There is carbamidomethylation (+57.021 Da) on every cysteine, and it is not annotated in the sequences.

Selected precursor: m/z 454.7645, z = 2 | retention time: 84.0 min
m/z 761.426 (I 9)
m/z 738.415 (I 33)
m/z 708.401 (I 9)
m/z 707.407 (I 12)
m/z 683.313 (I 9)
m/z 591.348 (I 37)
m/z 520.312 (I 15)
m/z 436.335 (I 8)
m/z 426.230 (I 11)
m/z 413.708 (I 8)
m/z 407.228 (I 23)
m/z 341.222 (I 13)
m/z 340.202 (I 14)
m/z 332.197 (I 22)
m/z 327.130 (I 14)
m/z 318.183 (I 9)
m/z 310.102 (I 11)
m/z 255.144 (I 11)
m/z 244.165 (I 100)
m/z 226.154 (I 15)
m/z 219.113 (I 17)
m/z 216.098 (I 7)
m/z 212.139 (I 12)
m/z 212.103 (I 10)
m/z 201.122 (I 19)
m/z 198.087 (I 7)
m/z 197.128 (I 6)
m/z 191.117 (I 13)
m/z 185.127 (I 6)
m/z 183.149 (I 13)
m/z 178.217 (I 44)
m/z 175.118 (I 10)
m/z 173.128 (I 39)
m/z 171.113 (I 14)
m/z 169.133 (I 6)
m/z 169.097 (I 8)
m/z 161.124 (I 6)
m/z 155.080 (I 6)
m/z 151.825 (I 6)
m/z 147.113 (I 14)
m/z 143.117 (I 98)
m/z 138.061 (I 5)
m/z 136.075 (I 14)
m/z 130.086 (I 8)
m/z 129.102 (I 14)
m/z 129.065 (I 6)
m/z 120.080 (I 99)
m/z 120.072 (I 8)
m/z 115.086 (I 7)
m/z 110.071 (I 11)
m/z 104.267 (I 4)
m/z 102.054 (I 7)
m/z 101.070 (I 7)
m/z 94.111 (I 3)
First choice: GLFALYPK
Confidence in the match: confident, 99%
Monoisotopic mass: 907.5167 Da
Precursor error: -2.5 ppm
Matched intensity: 59%
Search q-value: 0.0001
Species: Homo sapiens
Annotated peaks:
m/z 761.426 (I 9) "n/a"
m/z 738.415 (I 33) "y6"
m/z 708.401 (I 9) "n/a"
m/z 707.407 (I 12) "n/a"
m/z 683.313 (I 9) "n/a"
m/z 591.348 (I 37) "y5"
m/z 520.312 (I 15) "y4"
m/z 436.335 (I 8) "n/a"
m/z 426.230 (I 11) "n/a"
m/z 413.708 (I 8) "n/a"
m/z 407.228 (I 23) "y3"
m/z 341.222 (I 13) "n/a"
m/z 340.202 (I 14) "n/a"
m/z 332.197 (I 22) "LFA internal"
m/z 327.130 (I 14) "n/a"
m/z 318.183 (I 9) "b3"
m/z 310.102 (I 11) "n/a"
m/z 255.144 (I 11) "n/a"
m/z 244.165 (I 100) "y2"
m/z 226.154 (I 15) "y2-H2O"
m/z 219.113 (I 17) "FA internal"
m/z 216.098 (I 7) "n/a"
m/z 212.139 (I 12) "n/a"
m/z 212.103 (I 10) "n/a"
m/z 201.122 (I 19) "n/a"
m/z 198.087 (I 7) "n/a"
m/z 197.128 (I 6) "n/a"
m/z 191.117 (I 13) "FA-CO internal"
m/z 185.127 (I 6) "AL internal"
m/z 183.149 (I 13) "n/a"
m/z 178.217 (I 44) "n/a"
m/z 175.118 (I 10) "n/a"
m/z 173.128 (I 39) "n/a"
m/z 171.113 (I 14) "b2"
m/z 169.133 (I 6) "n/a"
m/z 169.097 (I 8) "n/a"
m/z 161.124 (I 6) "n/a"
m/z 155.080 (I 6) "n/a"
m/z 151.825 (I 6) "n/a"
m/z 147.113 (I 14) "y1"
m/z 143.117 (I 98) "a2"
m/z 138.061 (I 5) "n/a"
m/z 136.075 (I 14) "immonium Y"
m/z 130.086 (I 8) "y1-NH3"
m/z 129.102 (I 14) "y1-H2O"
m/z 129.065 (I 6) "n/a"
m/z 120.080 (I 99) "immonium F"
m/z 120.072 (I 8) "n/a"
m/z 115.086 (I 7) "n/a"
m/z 110.071 (I 11) "n/a"
m/z 104.267 (I 4) "n/a"
m/z 102.054 (I 7) "n/a"
m/z 101.070 (I 7) "n/a"
m/z 94.111 (I 3) "n/a"

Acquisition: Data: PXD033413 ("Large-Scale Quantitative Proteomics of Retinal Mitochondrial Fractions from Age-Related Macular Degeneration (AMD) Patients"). Species sampled: Homo sapiens. Sample conditions: material: retinal pigment epithelium, organelle-enriched fraction; clinical group: no AMD (Minnesota Grading System stage 1). Enzymatic digestion was performed using trypsin. Run on Orbitrap Fusion Lumos.